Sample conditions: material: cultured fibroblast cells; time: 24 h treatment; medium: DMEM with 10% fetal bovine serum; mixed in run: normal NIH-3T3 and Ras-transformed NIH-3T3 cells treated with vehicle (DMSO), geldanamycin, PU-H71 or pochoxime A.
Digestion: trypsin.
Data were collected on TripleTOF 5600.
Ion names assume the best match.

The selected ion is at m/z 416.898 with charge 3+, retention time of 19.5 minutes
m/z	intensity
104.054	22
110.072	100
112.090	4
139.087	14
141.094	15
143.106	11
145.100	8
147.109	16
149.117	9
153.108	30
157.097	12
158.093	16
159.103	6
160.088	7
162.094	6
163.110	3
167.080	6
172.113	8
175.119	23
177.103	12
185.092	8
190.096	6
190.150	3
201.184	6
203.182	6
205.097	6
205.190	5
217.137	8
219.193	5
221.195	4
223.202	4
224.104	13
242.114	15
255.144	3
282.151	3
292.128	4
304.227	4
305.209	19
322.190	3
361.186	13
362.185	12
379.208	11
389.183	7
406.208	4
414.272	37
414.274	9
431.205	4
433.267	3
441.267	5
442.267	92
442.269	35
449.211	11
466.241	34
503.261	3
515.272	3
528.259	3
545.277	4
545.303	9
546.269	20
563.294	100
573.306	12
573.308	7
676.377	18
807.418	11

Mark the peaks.
110.07 is imm. H | 563.29 is y5 | 442.27 is b1 | 466.24 is y4 | 175.12 is y1 | 104.05 is imm. M | 546.27 is y5-NH3 | 676.38 is y6 | 158.09 is y1-NH3 | 242.11 is internal PSG | 224.10 is internal PSG-H2O | 177.10 is internal GF-CO | 157.10 is internal PS-CO | 362.19 is y3-NH3 | 807.42 is y7 | 379.21 is y3 | 449.21 is y4-NH3 | 414.27 is a1 | 185.09 is internal PS | 573.31 is b2 | 389.18 is internal PSGF | 167.08 is internal PS-H2O | 205.10 is internal GF | 292.13 is internal SGF | 545.28 is y5-H2O | 282.15 is y5++ | 322.19 is y2

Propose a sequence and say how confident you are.
* (+304.21)-HMLPSGFR (0.99)

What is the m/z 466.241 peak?
m/z 466.241 corresponds to y4, i.e. the last 4 residues (SGFR), charge 1+.

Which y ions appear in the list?
y1, y2, y3, y4, y5, y6 and y7.

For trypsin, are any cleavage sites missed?
None.

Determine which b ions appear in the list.
b1 and b2.